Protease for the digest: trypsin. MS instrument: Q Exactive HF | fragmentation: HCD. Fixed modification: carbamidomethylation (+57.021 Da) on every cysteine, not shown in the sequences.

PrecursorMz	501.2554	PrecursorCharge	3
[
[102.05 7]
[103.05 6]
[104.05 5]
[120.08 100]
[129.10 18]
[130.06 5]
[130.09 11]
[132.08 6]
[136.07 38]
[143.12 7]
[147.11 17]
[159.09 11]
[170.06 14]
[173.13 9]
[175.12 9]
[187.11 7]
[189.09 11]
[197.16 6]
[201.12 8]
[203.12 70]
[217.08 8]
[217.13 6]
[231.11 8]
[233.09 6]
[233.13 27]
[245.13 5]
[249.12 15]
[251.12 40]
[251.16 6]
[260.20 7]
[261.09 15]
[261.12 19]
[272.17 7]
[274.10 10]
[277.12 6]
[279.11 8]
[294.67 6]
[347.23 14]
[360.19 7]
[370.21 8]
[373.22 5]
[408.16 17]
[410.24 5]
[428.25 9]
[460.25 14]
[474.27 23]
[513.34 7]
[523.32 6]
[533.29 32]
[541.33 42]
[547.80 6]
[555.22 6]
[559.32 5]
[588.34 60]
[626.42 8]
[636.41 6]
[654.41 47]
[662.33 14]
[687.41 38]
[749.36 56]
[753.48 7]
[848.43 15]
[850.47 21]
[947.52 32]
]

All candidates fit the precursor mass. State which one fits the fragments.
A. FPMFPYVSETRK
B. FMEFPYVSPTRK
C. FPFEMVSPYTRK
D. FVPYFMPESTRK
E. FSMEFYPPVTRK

FMEFPYVSPTRK (B). Totals of matched b and y ions: 2 for A, 12 for B, 3 for C, 2 for D and 1 for E.

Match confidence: confident, 99%
Peak assignments: imm(E) = 102.05 | imm(M) = 104.05 | imm(F) = 120.08 | y1-H2O+ = 129.10 | y1-NH3+ = 130.09 | imm(Y) = 136.07 | y1+ = 147.11 | internal VS = 187.11 | internal FP-CO = 217.13 | internal ME-CO = 233.09 | internal PY-CO = 233.13 | internal FP = 245.13 | internal EF-CO = 249.12 | a2+ = 251.12 | y4++ = 251.16 | internal ME = 261.09 | internal PY = 261.12 | internal EF = 277.12 | b2+ = 279.11 | y5++ = 294.67 | internal PYV = 360.19 | b3+ = 408.16 | y8++ = 474.27 | y9++ = 547.80 | b4+ = 555.22 | y5+ = 588.34 | y6+ = 687.41 | y7+ = 850.47 | y8+ = 947.52